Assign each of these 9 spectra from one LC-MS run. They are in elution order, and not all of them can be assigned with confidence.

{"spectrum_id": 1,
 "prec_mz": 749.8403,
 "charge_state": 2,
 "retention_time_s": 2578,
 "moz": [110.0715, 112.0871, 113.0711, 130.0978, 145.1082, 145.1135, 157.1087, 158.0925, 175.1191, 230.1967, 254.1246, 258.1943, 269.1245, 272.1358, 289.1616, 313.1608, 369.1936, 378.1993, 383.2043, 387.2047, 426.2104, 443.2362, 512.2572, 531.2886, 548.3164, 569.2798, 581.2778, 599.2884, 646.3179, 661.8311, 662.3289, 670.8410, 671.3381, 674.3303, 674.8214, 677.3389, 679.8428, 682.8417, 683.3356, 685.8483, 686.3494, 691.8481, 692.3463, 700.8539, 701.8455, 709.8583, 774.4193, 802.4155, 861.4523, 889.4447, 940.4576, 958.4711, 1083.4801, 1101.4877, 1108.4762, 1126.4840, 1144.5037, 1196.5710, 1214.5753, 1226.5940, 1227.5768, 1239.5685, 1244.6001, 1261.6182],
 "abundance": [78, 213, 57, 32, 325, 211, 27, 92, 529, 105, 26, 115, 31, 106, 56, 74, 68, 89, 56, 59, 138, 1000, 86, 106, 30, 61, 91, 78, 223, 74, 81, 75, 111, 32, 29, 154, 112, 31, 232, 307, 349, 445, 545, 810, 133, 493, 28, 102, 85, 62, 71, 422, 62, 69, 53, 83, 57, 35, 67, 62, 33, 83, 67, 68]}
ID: (itraq4)-ISGEDRSS(ph)PGNR
Match probability: 0.99
Modifications: an iTRAQ 4-plex tag on the N-terminus and phosphorylation on S8; Molecular formula: C53[13C]3H96N20[15N]O25P; Calculated monoisotopic mass: 1497.6695 Da; Error: -2.3 ppm; Source protein: GA-binding protein alpha chain (Gabpa, Q00422); Precursor neutral mass: 1497.666 Da
Explained peaks:
y4 443.2362
parent-H3PO4++ 700.8539
y1 175.1191
b8-H3PO4 958.4711
cleaved tag 145.1082
b5 646.3179
imm R-NH3 112.0871
y4-NH3 426.2104
b1 258.1943
y2-NH3 272.1358
b4 531.2886
a1 230.1967
b6 802.4155
y1-NH3 158.0925
y7-H3PO4++ 378.1993
y5-H3PO4 512.2572
a7 861.4523
y6-H3PO4 599.2884
b11-H3PO4 1226.5940
b7 889.4447
y2 289.1616
internal PGN 269.1245
a6 774.4193
y1-H2O 157.1087

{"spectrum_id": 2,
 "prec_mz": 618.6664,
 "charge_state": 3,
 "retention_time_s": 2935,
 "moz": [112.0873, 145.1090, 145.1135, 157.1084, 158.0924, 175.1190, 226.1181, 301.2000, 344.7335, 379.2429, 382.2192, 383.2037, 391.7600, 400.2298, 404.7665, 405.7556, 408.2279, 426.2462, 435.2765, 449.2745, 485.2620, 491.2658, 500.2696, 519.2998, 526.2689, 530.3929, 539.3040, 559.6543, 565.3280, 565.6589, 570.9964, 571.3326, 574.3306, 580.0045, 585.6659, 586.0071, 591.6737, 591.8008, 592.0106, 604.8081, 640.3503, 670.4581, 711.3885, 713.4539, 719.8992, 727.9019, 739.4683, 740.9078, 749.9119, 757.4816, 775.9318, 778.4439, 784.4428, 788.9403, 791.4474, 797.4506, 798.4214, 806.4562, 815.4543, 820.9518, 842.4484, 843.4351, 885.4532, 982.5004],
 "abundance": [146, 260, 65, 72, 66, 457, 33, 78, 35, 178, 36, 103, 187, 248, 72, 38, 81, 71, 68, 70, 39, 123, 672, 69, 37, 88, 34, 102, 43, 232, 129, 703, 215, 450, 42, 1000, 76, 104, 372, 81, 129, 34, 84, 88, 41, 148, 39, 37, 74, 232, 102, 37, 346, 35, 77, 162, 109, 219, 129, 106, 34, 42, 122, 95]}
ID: (itraq4)-LK(itraq4)GTS(ph)PSSATRPQR
Match probability: 0.95
Modifications: an iTRAQ 4-plex tag on the N-terminus, an iTRAQ 4-plex tag on K2 and phosphorylation on S5; Molecular formula: C69[13C]6H133N24[15N]2O26P; Calculated monoisotopic mass: 1852.9764 Da; Error: +0.5 ppm; Source protein: Nuclear pore complex protein Nup93 (Nup93, Q8BJ71); Precursor neutral mass: 1852.977 Da
Explained peaks:
parent-H3PO4+++ 586.0071
y9++ 500.2696
y1 175.1190
cleaved tag 145.1090
y3 400.2298
b5-H3PO4 757.4816
b5-H3PO4++ 379.2429
imm R-NH3 112.0873
y7 815.4543
y5-NH3 640.3503
y9-H2O++ 491.2658
y8-NH3 885.4532
y7-NH3 798.4214
y3-NH3 383.2037
y9-NH3 982.5004
b2 530.3929
y6-NH3 711.3885
y7++ 408.2279
b13-H3PO4++ 791.4474
y13-H3PO4++ 749.9119
y1-H2O 157.1084
internal ATRP 426.2462
y1-NH3 158.0924
y3-H2O 382.2192
b4++ 344.7335
y4-NH3 539.3040
internal PQ 226.1181

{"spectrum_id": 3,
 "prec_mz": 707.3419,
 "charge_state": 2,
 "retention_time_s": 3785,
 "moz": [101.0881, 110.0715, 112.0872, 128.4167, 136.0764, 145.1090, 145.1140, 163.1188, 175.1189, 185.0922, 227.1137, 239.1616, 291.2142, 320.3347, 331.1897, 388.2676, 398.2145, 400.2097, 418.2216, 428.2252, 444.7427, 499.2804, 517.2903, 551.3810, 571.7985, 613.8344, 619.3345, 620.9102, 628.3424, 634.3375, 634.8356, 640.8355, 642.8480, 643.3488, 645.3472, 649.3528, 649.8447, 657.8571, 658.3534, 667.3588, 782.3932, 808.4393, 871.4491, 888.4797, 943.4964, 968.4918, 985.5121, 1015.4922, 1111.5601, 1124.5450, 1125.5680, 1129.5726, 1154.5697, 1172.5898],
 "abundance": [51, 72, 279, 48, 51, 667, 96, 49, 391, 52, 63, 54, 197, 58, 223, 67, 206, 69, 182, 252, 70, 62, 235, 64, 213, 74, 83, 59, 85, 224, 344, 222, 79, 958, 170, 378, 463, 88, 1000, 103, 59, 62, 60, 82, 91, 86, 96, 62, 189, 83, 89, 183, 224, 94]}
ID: (itraq4)-WSVQSRPSS(ph)R
Match probability: 0.85
Could also be: (itraq4)-WSVQSRPS(ph)SR [0.15]
Modifications: an iTRAQ 4-plex tag on the N-terminus and phosphorylation on S9; Molecular formula: C54[13C]3H93N19[15N]O20P; Calculated monoisotopic mass: 1412.6684 Da; Error: +0.6 ppm; Source protein: Afadin- and alpha-actinin-binding protein (Ssx2ip, Q8VC66); Precursor neutral mass: 1412.669 Da
Explained peaks (best match):
parent-H3PO4++ 658.3534
cleaved tag 145.1090
y1 175.1189
imm R-NH3 112.0872
y4-H3PO4 428.2252
b3 517.2903
b1 331.1897
b2 418.2216
b4 645.3472
y9-H3PO4 985.5121
b7-NH3 968.4918
b6 888.4797
b6++ 444.7427
b2-H2O 400.2097
b3-H2O 499.2804
b6-NH3 871.4491

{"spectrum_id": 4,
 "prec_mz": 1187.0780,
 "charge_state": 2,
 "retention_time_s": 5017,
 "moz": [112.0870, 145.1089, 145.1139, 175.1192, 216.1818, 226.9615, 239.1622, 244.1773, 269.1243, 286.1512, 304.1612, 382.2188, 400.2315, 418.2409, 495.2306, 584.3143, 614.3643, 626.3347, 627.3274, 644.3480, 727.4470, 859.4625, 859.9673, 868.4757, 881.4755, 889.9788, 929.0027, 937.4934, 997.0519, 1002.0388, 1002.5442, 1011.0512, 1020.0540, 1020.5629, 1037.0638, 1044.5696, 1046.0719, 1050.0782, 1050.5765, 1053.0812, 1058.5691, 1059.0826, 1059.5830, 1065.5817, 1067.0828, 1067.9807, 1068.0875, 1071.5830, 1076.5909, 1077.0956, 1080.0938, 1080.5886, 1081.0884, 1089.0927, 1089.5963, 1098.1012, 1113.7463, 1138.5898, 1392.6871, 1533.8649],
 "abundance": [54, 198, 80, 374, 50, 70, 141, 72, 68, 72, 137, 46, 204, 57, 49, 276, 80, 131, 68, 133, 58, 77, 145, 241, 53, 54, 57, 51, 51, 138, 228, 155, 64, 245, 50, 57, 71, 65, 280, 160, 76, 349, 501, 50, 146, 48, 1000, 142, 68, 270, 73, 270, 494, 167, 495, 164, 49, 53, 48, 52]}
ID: (itraq4)-VSSPVLET(ph)VQQRT(ph)PSRER
Match probability: 0.85
Could also be: something unlisted [0.15]
Modifications: an iTRAQ 4-plex tag on the N-terminus, phosphorylation on T8 and phosphorylation on T13; Molecular formula: C90[13C]3H163N30[15N]O37P2; Calculated monoisotopic mass: 2372.1372 Da; Error: +1.8 ppm; Source protein: Serine/arginine repetitive matrix protein 2 (Srrm2, Q8BTI8); Precursor neutral mass: 2372.141 Da
Explained peaks:
y1 175.1192
b3-H2O 400.2315
cleaved tag 145.1089
y2 304.1612
y5 644.3480
y5-H2O 626.3347
b5 614.3643
b1 244.1773
y2-H2O 286.1512
y5-NH3 627.3274
b6 727.4470
b3 418.2409
imm R-NH3 112.0870
a1 216.1818
b11 1392.6871

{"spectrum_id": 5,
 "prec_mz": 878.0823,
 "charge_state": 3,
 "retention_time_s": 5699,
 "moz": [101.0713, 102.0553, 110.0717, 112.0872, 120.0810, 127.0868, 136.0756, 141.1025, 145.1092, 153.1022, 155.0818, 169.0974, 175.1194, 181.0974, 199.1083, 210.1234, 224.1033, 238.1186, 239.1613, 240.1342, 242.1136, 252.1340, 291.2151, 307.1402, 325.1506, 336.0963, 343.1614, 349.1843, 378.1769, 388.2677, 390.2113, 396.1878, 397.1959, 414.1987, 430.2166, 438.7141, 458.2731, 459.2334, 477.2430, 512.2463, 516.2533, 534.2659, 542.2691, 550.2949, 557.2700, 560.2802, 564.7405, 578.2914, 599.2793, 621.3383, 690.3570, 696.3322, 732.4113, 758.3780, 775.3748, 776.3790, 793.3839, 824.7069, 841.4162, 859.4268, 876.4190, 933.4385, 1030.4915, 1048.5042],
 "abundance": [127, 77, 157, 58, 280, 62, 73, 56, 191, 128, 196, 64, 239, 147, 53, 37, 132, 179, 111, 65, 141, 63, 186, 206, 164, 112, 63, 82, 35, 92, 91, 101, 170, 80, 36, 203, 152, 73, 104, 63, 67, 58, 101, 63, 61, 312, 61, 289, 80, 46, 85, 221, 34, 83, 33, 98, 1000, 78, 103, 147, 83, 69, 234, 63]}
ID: (itraq4)-SGTSTPTTPGSTAITPGT(ph)PPSYSSR
Match probability: 0.95
Modifications: an iTRAQ 4-plex tag on the N-terminus and phosphorylation on T18; Molecular formula: C105[13C]3H175N29[15N]O44P; Calculated monoisotopic mass: 2631.2187 Da; Error: +2.4 ppm; Source protein: Microtubule-associated protein 2 (Map2, P20357); Precursor neutral mass: 2631.225 Da
Explained peaks:
y7 793.3839
b5-H2O 560.2802
b5 578.2914
y1 175.1194
y10-H3PO4 1030.4915
y6 696.3322
y8-H3PO4++ 438.7141
internal PG 155.0818
cleaved tag 145.1092
y7++ 397.1959
b8-H2O 859.4268
internal TP-H2O 181.0974
internal PGS 242.1136
internal PGS-H2O 224.1033
internal PGT(ph) 336.0963
b4 477.2430
b3 390.2113
b7-H2O 758.3780
y8-H3PO4 876.4190
y3 349.1843
internal PGSTA 414.1987
y5 599.2793
b4-H2O 459.2334
imm Y 136.0756
y9-H3PO4 933.4385
y4 512.2463
a5 550.2949
internal TPGS 343.1614
internal PG-CO 127.0868
y10++ 564.7405
imm R-NH3 112.0872
internal TP 199.1083
y7-H2O 775.3748

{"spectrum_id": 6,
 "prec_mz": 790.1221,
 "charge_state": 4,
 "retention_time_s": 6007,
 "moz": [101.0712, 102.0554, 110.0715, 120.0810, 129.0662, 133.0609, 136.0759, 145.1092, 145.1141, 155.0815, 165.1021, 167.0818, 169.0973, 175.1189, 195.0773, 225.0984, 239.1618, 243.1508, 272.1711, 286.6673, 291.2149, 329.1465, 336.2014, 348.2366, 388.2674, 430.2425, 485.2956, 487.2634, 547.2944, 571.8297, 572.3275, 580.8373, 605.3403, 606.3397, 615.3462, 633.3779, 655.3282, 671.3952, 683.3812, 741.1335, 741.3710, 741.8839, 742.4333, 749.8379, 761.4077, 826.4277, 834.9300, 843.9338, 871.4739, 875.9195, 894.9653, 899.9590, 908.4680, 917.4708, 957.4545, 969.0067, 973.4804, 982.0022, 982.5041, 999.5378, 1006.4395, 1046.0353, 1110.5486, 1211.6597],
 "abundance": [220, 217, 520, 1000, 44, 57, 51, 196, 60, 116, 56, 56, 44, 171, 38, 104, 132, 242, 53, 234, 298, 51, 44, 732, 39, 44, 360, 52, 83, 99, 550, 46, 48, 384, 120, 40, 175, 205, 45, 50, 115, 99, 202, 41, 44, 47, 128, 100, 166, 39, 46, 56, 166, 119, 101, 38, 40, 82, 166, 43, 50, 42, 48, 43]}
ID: (itraq4)-RINSSGK(itraq4)ES(ph)PGSS(ph)EFFQEAVSHGK(itraq4)
Match probability: 0.25
Could also be: (itraq4)-RINSSGK(itraq4)ES(ph)PGS(ph)SEFFQEAVSHGK(itraq4) [0.20]; (itraq4)-RINSS(ph)GK(itraq4)ES(ph)PGSSEFFQEAVSHGK(itraq4) [0.10]; (itraq4)-RINSS(ph)GK(itraq4)ESPGSS(ph)EFFQEAVSHGK(itraq4) [0.10]; something unlisted [0.35]
Precursor neutral mass: 3156.459 Da
Explained peaks (best match):
imm F 120.0810
y2 348.2366
y4 572.3275
imm H 110.0715
y3 485.2956
y1 291.2149
y3++ 243.1508
y4++ 286.6673
imm Q 101.0712
imm E 102.0554
y5 671.3952
y6 742.4333
cleaved tag 145.1092
b9-H2O++ 655.3282
y8-NH3 982.5041
y7 871.4739
b9-H3PO4++ 615.3462
internal PG 155.0815
b11++ 741.3710
internal SH 225.0984
b15-H3PO4++ 957.4545
b8-H2O++ 571.8297
internal QEA 329.1465
b15++ 1006.4395
b8++ 580.8373
y5++ 336.2014
y8 999.5378

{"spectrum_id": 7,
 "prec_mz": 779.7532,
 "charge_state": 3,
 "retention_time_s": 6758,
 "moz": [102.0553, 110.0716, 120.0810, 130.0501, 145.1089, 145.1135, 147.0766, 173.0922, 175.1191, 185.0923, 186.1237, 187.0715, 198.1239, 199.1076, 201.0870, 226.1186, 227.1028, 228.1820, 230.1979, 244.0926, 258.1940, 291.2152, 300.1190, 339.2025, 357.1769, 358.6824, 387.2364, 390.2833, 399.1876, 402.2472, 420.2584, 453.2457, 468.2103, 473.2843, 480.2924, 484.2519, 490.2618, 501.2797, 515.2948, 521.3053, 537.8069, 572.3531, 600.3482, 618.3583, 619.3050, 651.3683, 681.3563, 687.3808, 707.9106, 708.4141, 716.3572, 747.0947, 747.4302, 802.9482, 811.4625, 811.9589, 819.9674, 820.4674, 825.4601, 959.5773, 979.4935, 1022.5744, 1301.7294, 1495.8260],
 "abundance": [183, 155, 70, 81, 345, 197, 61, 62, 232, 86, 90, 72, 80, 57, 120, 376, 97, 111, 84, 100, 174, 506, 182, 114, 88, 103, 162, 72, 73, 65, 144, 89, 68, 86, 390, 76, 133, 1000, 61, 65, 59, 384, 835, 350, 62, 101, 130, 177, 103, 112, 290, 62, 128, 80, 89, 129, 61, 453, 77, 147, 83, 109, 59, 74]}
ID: (itraq4)-LENVPQLNLDK(itraq4)S(ph)PTEK(itraq4)
Match probability: 0.99
Modifications: an iTRAQ 4-plex tag on the N-terminus, an iTRAQ 4-plex tag on K11, phosphorylation on S12 and an iTRAQ 4-plex tag on K16; Molecular formula: C91[13C]9H170N24[15N]3O34P; Calculated monoisotopic mass: 2336.2354 Da; Error: +1.0 ppm; Source protein: Poly(ADP-ribose) glycohydrolase (Parg, O88622); Precursor neutral mass: 2336.238 Da
Explained peaks:
b3 501.2797
b4 600.3482
y1 291.2152
y12-H3PO4++ 820.4674
y6-H3PO4++ 480.2924
a4 572.3531
internal PQ 226.1186
y4 618.3583
cleaved tag 145.1089
imm E 102.0553
y5-H3PO4 687.3808
b1 258.1940
b2 387.2364
y6-H3PO4 959.5773
y2 420.2584
internal PQLNLD 681.3563
b12-H3PO4++ isotope 811.9589
parent-H3PO4+++ isotope 747.4302
internal PQL 339.2025
y10-H3PO4++ isotope 708.4141
y10-H3PO4++ 707.9106
y9-H3PO4++ 651.3683
internal EN 244.0926
b12-H3PO4++ 811.4625
internal PQLN 453.2457
a3 473.2843
a1 230.1979
internal PQ-CO 198.1239
b6 825.4601
b3-NH3 484.2519
y2-H2O 402.2472
y3 521.3053
parent-H3PO4+++ 747.0947
y9-H3PO4 1301.7294
y7-H3PO4++ 537.8069
internal PT 199.1076

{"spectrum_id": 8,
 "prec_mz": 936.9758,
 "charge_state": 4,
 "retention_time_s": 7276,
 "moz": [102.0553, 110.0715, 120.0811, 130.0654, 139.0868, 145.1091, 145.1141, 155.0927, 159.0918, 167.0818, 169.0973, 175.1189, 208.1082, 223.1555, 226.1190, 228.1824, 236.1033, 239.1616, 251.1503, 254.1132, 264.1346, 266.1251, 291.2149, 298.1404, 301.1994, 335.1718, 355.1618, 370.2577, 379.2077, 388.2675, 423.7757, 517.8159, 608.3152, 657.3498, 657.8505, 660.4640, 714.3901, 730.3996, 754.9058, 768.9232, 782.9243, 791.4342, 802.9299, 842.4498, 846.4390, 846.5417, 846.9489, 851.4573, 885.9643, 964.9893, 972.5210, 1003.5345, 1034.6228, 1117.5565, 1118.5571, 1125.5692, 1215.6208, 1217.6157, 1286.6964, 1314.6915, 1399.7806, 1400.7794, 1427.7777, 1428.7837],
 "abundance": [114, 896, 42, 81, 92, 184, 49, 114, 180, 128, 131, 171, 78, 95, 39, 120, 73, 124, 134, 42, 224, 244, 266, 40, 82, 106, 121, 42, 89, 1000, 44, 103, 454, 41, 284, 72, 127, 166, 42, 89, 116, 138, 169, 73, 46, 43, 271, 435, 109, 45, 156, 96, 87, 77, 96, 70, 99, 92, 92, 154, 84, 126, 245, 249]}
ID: (itraq4)-SIRNDIEWGVLHQPSS(ph)PPAGSEESTWK(itraq4)PK(itraq4)
Match probability: 0.95
Modifications: an iTRAQ 4-plex tag on the N-terminus, phosphorylation on S16, an iTRAQ 4-plex tag on K27 and an iTRAQ 4-plex tag on K29; Molecular formula: C155[13C]9H255N43[15N]3O52P; Calculated monoisotopic mass: 3743.8674 Da; Error: +1.8 ppm; Source protein: Mid1-interacting protein 1 (Mid1ip1, Q9CQ20); Precursor neutral mass: 3743.874 Da
Explained peaks:
y2 388.2675
imm H 110.0715
b9++ 608.3152
y13++ 851.4573
b10++ 657.8505
b13++ 846.9489
y1 291.2149
b11 isotope 1428.7837
b11 1427.7777
internal HQ 266.1251
cleaved tag 145.1091
imm W 159.0918
y12++ 802.9299
b5 730.3996
b7 972.5210
b10 1314.6915
internal LH 251.1503
internal PA 169.0973
b11++ 714.3901
a11 isotope 1400.7794
b12++ 782.9243
imm E 102.0553
y14-H3PO4++ 885.9643
y6++ 517.8159
b9 1215.6208
internal LH-CO 223.1555
a10 1286.6964
internal LHQ 379.2077
y6 1034.6228
a11 1399.7806
y13-H2O++ 842.4498
y3 660.4640
y4++ 423.7757
y4 846.5417
y2-H2O 370.2577
internal QP 226.1190

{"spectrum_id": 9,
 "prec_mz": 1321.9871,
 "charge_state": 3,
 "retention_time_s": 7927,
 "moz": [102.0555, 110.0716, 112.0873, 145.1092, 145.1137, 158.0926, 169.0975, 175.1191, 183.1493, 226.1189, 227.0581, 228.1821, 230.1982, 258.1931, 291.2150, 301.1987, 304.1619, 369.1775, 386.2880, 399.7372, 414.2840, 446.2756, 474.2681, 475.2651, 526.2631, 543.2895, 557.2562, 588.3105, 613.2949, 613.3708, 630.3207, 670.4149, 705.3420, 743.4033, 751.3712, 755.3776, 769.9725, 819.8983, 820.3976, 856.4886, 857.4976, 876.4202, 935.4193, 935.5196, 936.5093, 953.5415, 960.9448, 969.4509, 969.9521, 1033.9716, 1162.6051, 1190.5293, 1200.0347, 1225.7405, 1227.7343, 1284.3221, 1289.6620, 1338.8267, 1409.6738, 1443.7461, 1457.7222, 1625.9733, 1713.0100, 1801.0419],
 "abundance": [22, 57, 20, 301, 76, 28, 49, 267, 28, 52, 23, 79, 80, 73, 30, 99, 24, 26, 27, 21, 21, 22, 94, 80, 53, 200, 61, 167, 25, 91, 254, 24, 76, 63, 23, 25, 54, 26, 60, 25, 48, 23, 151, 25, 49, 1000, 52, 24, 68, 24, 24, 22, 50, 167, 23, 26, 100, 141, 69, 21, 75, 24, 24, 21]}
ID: (itraq4)-ISENYS(ph)DK(itraq4)SDVENADESSSSILK(itraq4)PLISPAAER
Match probability: 0.85
Could also be: (itraq4)-ISENYSDK(itraq4)S(ph)DVENADESSSSILK(itraq4)PLISPAAER [0.15]
Modifications: an iTRAQ 4-plex tag on the N-terminus, phosphorylation on S6, an iTRAQ 4-plex tag on K8 and an iTRAQ 4-plex tag on K23; Molecular formula: C157[13C]9H272N42[15N]3O64P; Calculated monoisotopic mass: 3962.9363 Da; Error: +0.8 ppm; Source protein: Electrogenic sodium bicarbonate cotransporter 1 (Slc4a4, O88343); Precursor neutral mass: 3962.939 Da
Explained peaks (best match):
y9 953.5415
cleaved tag 145.1092
y1 175.1191
y6 630.3207
y5 543.2895
y10 1225.7405
b4 588.3105
b7-H3PO4 935.4193
y11 1338.8267
b3 474.2681
y10++ 613.3708
internal DK(itraq4)S 475.2651
a1 230.1982
b10-H3PO4++ 705.3420
b1 258.1931
b10-H3PO4 1409.6738
y7 743.4033
b6-H3PO4 820.3976
y13++ 769.9725
y5-NH3 526.2631
y9-NH3 936.5093
internal PA 169.0975
y1-NH3 158.0926
internal LK(itraq4) 386.2880
internal PAAE 369.1775
y8 856.4886
y6-NH3 613.2949
b15-H3PO4++ 969.4509
y14 1625.9733
y2 304.1619
y15 1713.0100
b16-H3PO4++ 1033.9716
b5 751.3712
b13-H3PO4++ 876.4202
imm E 102.0555
a3 446.2756
imm R-NH3 112.0873

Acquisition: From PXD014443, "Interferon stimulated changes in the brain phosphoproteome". In terms of species, the sample is from Mus musculus. Urea/thiourea lysis, reduction/alkylation, trypsin digestion, 4-plex iTRAQ labelling, phosphopeptide enrichment into single, multi and non-phosphorylated pools, offline HILIC fractionation (10 fractions), DDA on Q Exactive Plus. The sample: material: primary astrocytes; extract: singly phosphorylated peptides; fraction: 2. Digestion protease: trypsin.